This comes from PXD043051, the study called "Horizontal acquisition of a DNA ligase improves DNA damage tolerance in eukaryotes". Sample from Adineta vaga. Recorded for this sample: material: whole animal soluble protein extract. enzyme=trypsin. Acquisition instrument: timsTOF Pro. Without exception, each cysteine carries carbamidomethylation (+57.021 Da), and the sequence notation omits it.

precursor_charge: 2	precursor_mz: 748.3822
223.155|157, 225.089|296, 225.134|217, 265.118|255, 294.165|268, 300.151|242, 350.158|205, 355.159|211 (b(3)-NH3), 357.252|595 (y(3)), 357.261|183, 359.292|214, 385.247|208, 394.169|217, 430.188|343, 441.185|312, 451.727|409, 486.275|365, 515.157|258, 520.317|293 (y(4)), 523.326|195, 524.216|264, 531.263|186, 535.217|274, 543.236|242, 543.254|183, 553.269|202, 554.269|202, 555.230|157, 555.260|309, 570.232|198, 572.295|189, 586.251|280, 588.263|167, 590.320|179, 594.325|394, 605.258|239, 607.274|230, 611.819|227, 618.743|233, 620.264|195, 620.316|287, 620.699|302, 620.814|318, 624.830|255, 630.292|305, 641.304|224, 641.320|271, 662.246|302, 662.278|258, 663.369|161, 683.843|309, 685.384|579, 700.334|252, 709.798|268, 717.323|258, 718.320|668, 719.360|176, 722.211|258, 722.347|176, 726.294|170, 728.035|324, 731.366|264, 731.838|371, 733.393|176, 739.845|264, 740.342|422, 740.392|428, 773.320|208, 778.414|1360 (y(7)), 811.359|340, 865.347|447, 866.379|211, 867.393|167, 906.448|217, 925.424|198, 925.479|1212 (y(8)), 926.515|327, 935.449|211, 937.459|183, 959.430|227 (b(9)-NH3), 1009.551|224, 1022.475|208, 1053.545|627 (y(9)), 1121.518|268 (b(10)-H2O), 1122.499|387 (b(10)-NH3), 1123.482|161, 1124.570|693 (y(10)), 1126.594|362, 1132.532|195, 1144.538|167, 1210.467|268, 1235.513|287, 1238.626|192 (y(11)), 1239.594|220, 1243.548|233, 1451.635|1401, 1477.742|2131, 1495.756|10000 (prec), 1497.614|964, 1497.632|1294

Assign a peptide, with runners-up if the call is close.
EKNAQFGSNYPIK, near certain, 99%

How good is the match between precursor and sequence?
Taking 748.3806 as the calculated m/z, the error equals +2.1 ppm.

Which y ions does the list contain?
y3, y4, y7, y8, y9, y10 and y11.